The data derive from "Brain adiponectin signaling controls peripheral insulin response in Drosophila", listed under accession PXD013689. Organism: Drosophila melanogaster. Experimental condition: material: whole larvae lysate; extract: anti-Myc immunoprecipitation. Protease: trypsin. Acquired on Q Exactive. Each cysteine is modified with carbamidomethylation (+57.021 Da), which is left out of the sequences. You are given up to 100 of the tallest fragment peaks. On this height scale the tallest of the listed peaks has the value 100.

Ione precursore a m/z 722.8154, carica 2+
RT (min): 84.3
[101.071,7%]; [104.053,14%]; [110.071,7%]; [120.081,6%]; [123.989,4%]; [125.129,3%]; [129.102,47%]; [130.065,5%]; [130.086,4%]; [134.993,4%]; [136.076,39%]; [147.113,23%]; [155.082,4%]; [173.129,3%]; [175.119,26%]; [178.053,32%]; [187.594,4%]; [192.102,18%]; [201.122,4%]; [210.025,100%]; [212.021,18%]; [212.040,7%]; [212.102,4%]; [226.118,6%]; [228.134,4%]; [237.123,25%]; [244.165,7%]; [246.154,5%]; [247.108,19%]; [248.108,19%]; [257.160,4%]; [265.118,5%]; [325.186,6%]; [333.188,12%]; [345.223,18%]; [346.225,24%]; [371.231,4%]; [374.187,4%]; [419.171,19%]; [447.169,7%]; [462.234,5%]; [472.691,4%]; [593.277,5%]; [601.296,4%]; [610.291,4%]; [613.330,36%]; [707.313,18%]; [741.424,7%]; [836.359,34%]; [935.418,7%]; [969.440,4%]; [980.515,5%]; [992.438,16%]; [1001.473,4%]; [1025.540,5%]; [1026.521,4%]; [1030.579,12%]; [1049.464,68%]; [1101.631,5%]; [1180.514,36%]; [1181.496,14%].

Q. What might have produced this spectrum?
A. YTMGGVENMESAR
Posterior probability: 99%

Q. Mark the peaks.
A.
ion	m/z
immonium M	104.053
immonium Y	136.076
y1	175.119
a2	237.123
y2	246.154
b2-H2O	247.108
b2	265.118
y3	333.188
y4	462.234
y5	593.277
y6	707.313
y7	836.359
y8	935.418
y9	992.438
y10	1049.464
y11	1180.514

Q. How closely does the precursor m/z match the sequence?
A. Referenced to the computed m/z of 722.8134, the error is +2.8 ppm.